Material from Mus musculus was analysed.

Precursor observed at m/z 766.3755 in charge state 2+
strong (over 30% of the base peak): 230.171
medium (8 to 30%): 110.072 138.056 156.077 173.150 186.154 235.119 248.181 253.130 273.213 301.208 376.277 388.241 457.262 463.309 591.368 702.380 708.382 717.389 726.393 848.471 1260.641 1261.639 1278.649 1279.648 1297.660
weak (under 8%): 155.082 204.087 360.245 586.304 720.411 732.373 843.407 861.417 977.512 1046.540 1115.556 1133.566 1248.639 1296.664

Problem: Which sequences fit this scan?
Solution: (+229.16)-ASS(+79.97)EGAEQSK(+229.16)
How sure: firm
Alternatives: none found

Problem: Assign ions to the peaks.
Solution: {"cleaved tag": 230.171, "a1": 273.213, "b1": 301.208, "a2": 360.245, "y1": 376.277, "b2": 388.241, "b3-H3PO4": 457.262, "y2": 463.309, "b4-H3PO4": 586.304, "y3": 591.368, "parent-H3PO4++": 717.389, "y4": 720.411, "b7-H3PO4": 843.407, "y6": 848.471, "y7": 977.512, "y8-H3PO4": 1046.540, "y9-H3PO4": 1133.566}

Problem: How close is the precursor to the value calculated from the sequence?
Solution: Compared with the calculated m/z (766.3739), the error amounts to +2.1 ppm.

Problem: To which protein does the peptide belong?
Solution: Bridging integrator 2 (Bin2, D3Z6Q9), residues 390 to 399.